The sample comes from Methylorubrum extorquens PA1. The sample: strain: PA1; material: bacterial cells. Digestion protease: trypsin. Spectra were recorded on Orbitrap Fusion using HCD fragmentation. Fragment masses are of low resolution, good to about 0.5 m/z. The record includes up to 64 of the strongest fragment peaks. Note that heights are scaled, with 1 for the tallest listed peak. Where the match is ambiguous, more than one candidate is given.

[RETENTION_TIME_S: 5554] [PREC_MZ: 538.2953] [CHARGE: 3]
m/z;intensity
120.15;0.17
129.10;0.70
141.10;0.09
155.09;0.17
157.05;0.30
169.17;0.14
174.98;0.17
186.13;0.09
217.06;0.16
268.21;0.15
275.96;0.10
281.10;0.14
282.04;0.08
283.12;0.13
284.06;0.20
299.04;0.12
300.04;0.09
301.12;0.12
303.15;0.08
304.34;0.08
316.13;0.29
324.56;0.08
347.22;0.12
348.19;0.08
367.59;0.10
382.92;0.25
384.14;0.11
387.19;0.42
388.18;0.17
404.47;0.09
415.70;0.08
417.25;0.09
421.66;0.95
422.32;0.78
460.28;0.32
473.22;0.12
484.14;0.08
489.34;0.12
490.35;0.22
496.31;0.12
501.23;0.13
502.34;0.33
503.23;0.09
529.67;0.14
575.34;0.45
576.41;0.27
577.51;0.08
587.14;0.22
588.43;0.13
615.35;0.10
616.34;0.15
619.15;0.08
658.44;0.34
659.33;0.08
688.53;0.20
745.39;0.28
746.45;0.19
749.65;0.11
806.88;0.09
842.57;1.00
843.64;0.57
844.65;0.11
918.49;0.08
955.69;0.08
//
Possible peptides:
1) GVDPAFALPGLDLATR: 0.99
Mods: none
Theoretical neutral mass: 1611.8621 Da
Bonds covered: 10 of 15
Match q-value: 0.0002
Species: Methylorubrum extorquens
Precursor neutral mass: 1611.864 Da
Stretches of unproven order: G1-V2, D3-A7
Ions assigned: 120.15 (imm F), 129.10 (a2), 157.05 (b2), 174.98 (y1), 275.96 (y2), 347.22 (y3), 421.66 (y8++), 460.28 (y4), 575.34 (y5), 587.14 (b6 or y11++), 658.44 (b7), 659.33 (b7 iso1), 688.53 (y6), 745.39 (y7), 842.57 (y8), 843.64 (y8 iso1), 955.69 (y9)